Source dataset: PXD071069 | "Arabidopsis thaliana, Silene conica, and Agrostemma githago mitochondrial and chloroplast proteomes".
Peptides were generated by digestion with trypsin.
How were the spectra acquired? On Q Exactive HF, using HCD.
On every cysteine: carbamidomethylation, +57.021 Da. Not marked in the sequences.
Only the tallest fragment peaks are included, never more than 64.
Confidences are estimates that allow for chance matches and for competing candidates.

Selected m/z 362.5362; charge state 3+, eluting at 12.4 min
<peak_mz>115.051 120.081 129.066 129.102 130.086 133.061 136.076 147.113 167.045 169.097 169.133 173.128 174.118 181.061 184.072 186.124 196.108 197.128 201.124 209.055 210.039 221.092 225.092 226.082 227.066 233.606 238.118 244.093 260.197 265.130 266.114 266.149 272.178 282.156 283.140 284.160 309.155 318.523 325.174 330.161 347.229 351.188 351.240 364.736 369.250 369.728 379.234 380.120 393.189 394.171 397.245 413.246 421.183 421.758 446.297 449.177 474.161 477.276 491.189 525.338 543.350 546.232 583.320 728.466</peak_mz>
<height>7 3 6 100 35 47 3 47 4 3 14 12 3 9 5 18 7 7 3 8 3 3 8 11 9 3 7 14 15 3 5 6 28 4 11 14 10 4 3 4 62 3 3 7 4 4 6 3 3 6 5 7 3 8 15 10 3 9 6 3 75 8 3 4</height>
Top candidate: DQNGKPVSLK
Conf.: confident
Modifications: none
Molecular formula: C46H80N14O16
Calculated mass: 1084.5877 Da
Backbone bonds with an ion: 7 of 9
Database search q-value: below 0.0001
Neutral mass: 1084.587 Da
Annotation:
* 147.11 = y1
* 260.20 = y2
* 347.23 = y3
* 174.12 = y3 2+
* 446.30 = y4
* 543.35 = y5
* 272.18 = y5 2+
* 728.47 = y7
* 364.74 = y7 2+
* 421.76 = y8 2+
* 244.09 = b2
* 129.10 = y1-H2O
* 130.09 = y1-NH3
* 525.34 = y5-H2O
* 413.25 = y8-NH3 2+
* 477.28 = y9-NH3 2+
* 226.08 = b2-H2O
* 227.07 = b2-NH3
* 169.13 = int PV-CO
* 173.13 = int SL-CO
* 186.12 = int GK
* 197.13 = int PV
* 201.12 = int SL
* 266.15 = int PVS-H2O
* 284.16 = int PVS
* 397.25 = int PVSL